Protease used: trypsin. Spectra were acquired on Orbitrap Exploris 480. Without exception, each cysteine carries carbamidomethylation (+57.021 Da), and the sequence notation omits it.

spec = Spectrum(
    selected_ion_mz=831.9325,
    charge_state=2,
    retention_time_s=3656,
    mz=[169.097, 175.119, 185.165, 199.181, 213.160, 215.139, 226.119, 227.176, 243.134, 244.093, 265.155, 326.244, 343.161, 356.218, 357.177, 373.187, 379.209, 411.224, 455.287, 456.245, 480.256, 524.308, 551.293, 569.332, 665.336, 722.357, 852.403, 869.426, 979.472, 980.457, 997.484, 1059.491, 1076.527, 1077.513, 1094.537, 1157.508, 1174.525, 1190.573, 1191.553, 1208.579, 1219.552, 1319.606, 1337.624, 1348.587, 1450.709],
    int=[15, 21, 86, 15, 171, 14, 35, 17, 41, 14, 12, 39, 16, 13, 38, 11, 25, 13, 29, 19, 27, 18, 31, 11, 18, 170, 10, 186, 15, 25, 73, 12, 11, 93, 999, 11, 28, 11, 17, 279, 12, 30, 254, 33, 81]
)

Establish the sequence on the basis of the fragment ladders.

The 2+ precursor at m/z 831.9325 corresponds to a neutral mass of 1661.850 Da.

y ions, from the C-terminus, starting at water plus a proton (19.018):
y1 175.119: +156.101 = R
y3 379.209: +204.090 = a gap consistent with F + G
y4 480.256: +101.047 = T
y5 551.293: +71.037 = A
y6 665.336: +114.043 = N
y7 722.357: +57.021 = G
y8 869.426: +147.069 = F
y9 997.484: +128.058 = Q
y10 1094.537: +97.053 = P
y11 1208.579: +114.042 = N
y12 1337.624: +129.045 = E
y13 1450.709: +113.085 = L/I
Delta mass, final y ion to intact peptide (MH+): 212.15 = a gap consistent with L/I + V

b ions read from the N-terminal end; the starting point is a proton (1.007):
b2 213.160: +212.153 = a gap consistent with L/I + V
b3 326.244: +113.084 = L/I
b4 455.287: +129.043 = E
b5 569.332: +114.045 = N

Sequence with mass gaps: (212.153 Da)LENPQFGNAT(204.090 Da)R. I and L are not distinguished.

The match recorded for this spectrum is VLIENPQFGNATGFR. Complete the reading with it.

212.153 = VL (calculated 212.152)
204.090 = GF (calculated 204.090)
Calculated mass 1661.853 Da; observed 1661.850 Da.

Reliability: confident, 99%
Explained peaks: 175.12 [y1]; 185.17 [a2]; 199.18 [internal-LI-CO]; 213.16 [b2]; 215.14 [internal-IE-CO]; 226.12 [internal-PQ]; 227.18 [internal-LI]; 243.13 [internal-IE]; 244.09 [internal-EN]; 326.24 [b3]; 356.22 [internal-LIE]; 357.18 [internal-IEN]; 373.19 [internal-PQF]; 379.21 [y3]; 455.29 [b4]; 480.26 [y4]; 551.29 [y5]; 569.33 [b5]; 665.34 [y6]; 722.36 [y7]; 852.40 [y8-NH3]; 869.43 [y8]; 979.47 [y9-H2O]; 980.46 [y9-NH3]; 997.48 [y9]; 1076.53 [y10-H2O]; 1077.51 [y10-NH3]; 1094.54 [y10]; 1190.57 [y11-H2O]; 1191.55 [y11-NH3]; 1208.58 [y11]; 1319.61 [y12-H2O]; 1337.62 [y12]; 1450.71 [y13]